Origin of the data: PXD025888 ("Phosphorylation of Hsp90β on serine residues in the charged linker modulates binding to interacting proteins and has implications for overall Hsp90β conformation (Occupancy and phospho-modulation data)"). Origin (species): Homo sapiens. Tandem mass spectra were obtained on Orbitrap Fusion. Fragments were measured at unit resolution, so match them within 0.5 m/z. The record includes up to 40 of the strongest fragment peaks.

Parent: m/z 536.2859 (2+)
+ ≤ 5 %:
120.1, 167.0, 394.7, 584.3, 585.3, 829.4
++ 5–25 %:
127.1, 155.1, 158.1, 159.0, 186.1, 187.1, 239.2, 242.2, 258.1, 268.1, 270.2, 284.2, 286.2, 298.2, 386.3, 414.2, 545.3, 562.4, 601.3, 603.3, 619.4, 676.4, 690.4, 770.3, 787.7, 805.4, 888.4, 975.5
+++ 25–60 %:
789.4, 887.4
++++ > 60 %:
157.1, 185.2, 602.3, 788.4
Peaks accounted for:
| m/z | ion |
|---|---|
| 286.2 | y2 |
| 414.2 | y3 |
| 545.3 | y4 |
| 602.3 | y5 |
| 788.4 | y6 |
| 394.7 | y6++ |
| 887.4 | y7 |
| 284.2 | b3 |
| 268.1 | y2-H2O |
| 584.3 | y5-H2O |
| 585.3 | y5-NH3 |
| 770.3 | y6-H2O |
| 157.1 | a2 |
| 185.2 | y1 or b2 |
| 159.0 | imm. W |
| 603.3 | y5 M+1 |
| 789.4 | y6 M+1 |
| 888.4 | y7 M+1 |
Putative peptide: AIVWGMQTR(+10.01)
Confidence in the match: near certain
Modifications: a heavy SILAC label on R9
Error: +0.2 ppm
Explained intensity: 77%
Backbone bonds with an ion: 6 of 8
Protein's organism: Homo sapiens
Measured neutral mass: 1070.557 Da
Stretches of unproven order: A1-I2, T8-R9